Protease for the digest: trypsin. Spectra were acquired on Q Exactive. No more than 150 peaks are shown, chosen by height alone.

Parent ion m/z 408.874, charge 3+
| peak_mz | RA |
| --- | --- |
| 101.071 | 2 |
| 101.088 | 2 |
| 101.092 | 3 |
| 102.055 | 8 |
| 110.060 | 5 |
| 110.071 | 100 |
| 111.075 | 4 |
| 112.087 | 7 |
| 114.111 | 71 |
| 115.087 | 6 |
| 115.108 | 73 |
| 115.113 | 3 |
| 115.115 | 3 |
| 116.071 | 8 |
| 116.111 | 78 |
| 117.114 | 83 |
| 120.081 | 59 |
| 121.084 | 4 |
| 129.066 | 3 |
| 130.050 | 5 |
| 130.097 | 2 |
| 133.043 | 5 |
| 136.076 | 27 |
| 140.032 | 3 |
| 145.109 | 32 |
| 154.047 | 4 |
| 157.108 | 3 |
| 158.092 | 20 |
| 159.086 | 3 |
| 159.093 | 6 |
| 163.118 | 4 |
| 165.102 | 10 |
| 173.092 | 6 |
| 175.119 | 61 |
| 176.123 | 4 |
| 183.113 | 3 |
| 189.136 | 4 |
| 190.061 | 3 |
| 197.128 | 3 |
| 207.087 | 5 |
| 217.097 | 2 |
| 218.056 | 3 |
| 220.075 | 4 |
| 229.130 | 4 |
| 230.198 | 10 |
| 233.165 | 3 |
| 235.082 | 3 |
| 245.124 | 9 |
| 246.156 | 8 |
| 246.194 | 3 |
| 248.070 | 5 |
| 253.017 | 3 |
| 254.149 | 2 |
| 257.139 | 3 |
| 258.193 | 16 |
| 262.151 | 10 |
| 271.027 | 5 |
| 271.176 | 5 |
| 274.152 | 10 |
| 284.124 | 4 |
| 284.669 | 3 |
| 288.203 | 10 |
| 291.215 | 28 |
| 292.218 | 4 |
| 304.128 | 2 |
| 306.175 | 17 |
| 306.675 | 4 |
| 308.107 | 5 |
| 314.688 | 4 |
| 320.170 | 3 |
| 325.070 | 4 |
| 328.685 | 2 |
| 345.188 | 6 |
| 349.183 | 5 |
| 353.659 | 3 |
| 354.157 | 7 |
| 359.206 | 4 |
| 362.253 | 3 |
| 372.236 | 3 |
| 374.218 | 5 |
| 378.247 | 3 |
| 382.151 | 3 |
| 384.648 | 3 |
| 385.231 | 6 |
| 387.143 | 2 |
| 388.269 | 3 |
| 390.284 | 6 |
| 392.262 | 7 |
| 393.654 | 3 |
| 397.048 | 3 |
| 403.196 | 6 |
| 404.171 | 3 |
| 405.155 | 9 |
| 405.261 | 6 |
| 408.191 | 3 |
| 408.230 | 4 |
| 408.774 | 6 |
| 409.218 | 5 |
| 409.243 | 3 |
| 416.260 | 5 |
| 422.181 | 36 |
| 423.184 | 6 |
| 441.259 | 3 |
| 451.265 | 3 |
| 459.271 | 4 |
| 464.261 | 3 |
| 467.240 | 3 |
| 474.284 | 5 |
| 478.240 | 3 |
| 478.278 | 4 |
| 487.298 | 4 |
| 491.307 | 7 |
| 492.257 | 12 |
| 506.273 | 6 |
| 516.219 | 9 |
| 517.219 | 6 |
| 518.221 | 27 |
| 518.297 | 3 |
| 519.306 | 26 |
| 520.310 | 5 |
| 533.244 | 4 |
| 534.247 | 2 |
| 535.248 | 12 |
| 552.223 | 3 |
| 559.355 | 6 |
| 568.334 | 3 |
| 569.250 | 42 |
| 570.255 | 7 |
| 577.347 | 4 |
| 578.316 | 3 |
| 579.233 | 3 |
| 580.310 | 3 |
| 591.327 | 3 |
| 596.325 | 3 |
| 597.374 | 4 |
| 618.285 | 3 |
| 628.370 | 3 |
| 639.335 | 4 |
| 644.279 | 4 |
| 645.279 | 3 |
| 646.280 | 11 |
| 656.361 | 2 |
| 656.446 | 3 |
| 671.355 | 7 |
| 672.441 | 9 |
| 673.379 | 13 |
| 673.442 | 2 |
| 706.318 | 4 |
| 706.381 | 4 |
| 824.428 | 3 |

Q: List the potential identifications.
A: [+144.1021]-LFNHFC[+57.0215]SR
Probability: 99%
Lower-ranked matches: nothing close

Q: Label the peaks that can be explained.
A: 110.07 Imm-H, 111.08 Imm-H M+1, 112.09 Imm-R-NH3, 114.11 reporter ion, 115.11 reporter ion, 115.11 reporter ion, 115.12 reporter ion, 116.11 reporter ion, 117.11 reporter ion, 120.08 Imm-F, 121.08 Imm-F M+1, 133.04 Imm-C(cam), 145.11 intact tag, 157.11 y1-H2O+, 158.09 y1-NH3+, 175.12 y1+, 176.12 y1+ M+1, 220.08 internal-C[+57.0215]S-CO, 230.20 a1+, 245.12 y2-NH3+, 248.07 internal-C[+57.0215]S, 258.19 b1+, 262.15 y2+, 308.11 internal-FC[+57.0215], 320.17 b4-NH3++, 328.69 b4++, 353.66 y5++, 403.20 parent-NH3+++, 404.17 y3-H2O+, 405.16 y3-NH3+, 405.26 b2+, 422.18 y3+, 423.18 y3+ M+1, 491.31 a3+, 519.31 b3+, 520.31 b3+ M+1, 552.22 y4-NH3+, 569.25 y4+, 570.26 y4+ M+1, 628.37 a4+, 639.34 b4-NH3+, 656.36 b4+

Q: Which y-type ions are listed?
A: y1, y2, y3, y4 and y5.